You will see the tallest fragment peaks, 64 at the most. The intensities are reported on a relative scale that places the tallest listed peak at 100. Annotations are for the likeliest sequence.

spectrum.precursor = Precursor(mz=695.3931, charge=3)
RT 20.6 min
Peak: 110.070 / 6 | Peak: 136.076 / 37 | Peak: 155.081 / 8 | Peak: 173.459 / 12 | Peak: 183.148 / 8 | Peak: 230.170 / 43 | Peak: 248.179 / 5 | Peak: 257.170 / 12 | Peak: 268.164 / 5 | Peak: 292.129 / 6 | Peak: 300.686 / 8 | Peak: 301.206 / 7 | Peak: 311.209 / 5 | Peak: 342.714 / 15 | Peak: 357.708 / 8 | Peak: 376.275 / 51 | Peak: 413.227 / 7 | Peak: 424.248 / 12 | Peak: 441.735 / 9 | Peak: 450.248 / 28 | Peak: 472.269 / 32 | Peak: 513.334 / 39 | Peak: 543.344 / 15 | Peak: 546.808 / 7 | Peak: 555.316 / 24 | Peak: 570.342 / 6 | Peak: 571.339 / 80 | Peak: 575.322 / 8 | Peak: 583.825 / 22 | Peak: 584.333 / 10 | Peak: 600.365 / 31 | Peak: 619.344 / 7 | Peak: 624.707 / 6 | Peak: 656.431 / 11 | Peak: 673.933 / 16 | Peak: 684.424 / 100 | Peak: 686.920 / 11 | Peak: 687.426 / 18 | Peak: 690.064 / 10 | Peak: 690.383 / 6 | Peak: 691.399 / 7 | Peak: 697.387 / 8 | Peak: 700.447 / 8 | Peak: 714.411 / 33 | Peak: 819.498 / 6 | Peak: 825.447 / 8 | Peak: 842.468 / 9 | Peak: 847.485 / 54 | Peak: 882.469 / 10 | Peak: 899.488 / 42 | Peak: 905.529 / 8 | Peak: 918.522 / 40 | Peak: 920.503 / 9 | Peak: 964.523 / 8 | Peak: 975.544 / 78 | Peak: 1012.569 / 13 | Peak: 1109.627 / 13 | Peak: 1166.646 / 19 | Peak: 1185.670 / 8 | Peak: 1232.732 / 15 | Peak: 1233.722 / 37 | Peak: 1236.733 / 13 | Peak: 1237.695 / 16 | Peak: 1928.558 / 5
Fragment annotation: 110.070 [H immonium], 136.076 [Y immonium], 155.081 [internal-GP], 230.170 [intact tag], 257.170 [y2++], 268.164 [internal-GPL], 292.129 [internal-YAG], 300.686 [y3++], 357.708 [y4++], 376.275 [y1+], 413.227 [y5-NH3++], 441.735 [y6-NH3++], 450.248 [y6++], 472.269 [b3+], 513.334 [y2+], 543.344 [a4+], 546.808 [y8-NH3++], 555.316 [y8++], 571.339 [b4+], 583.825 [y9++], 600.365 [y3+], 619.344 [y10++], 656.431 [a5+], 684.424 [b5+], 697.387 [y4-NH3+], 714.411 [y4+], 825.447 [y5-NH3+], 842.468 [y5+], 847.485 [b6+], 882.469 [y6-NH3+], 899.488 [y6+], 918.522 [b7+], 975.544 [b8+], 1012.569 [y7+], 1109.627 [y8+], 1166.646 [y9+], 1185.670 [b10+]
Call: [TMT6plex]-GGQVIYAGPLGQNSHK[TMT6plex]
ID confidence: confident
Modifications: a TMT 6/10/11-plex tag on the N-terminus and a TMT 6/10/11-plex tag on K16
Chemical formula: C87[13C]8H152N24[15N]2O26
Explained intensity: 76%
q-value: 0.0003
Observed mass: 2083.157 Da
Stretches of unproven order: G1-Q3

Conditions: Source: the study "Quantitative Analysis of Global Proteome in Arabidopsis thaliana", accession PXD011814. Organism(s): Arabidopsis thaliana. The sample: material: seedling. Enzymatic digestion was performed using trypsin. Acquisition details: instrument Q Exactive, fragmentation HCD.